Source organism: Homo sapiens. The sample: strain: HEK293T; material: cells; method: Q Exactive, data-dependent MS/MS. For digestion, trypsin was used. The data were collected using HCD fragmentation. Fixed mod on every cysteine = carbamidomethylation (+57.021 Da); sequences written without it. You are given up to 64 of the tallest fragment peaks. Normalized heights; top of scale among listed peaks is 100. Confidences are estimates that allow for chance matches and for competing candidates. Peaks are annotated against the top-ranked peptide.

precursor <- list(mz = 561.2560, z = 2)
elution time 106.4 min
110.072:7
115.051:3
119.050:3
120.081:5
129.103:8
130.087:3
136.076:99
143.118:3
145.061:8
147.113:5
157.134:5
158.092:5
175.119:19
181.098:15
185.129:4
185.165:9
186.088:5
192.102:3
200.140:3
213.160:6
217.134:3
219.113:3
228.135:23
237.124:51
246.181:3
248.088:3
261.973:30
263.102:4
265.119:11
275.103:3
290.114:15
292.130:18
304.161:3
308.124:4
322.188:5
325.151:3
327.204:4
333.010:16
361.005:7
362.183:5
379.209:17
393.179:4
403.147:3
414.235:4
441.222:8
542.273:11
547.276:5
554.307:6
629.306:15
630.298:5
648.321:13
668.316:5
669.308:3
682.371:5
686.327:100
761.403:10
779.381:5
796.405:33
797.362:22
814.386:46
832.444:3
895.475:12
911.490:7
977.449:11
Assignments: 175.119 is y1 | 322.188 is y2 | 379.209 is y3 | 542.273 is y4 | 629.306 is y5 | 686.327 is y6 | 814.386 is y7 | 977.449 is y8 | 145.061 is b1 | 308.124 is b2 | 158.092 is y1-17 | 362.183 is y3-17 | 668.316 is y6-18 | 797.362 is y7-17 | 290.114 is b2-18 | 186.088 is internal QG | 292.130 is internal YQ | 120.081 is immonium F | 136.076 is immonium Y
Best hit: [+43.0058]-TYQGSYGFR
Assignment confidence: confident
PTMs: carbamylation on the N-terminus | Elemental formula: C50H68N14O16 | Protein: Cellular tumor antigen p53 (TP53, P04637) | Observed mass: 1120.497 Da | Order not fixed by the main ion series: none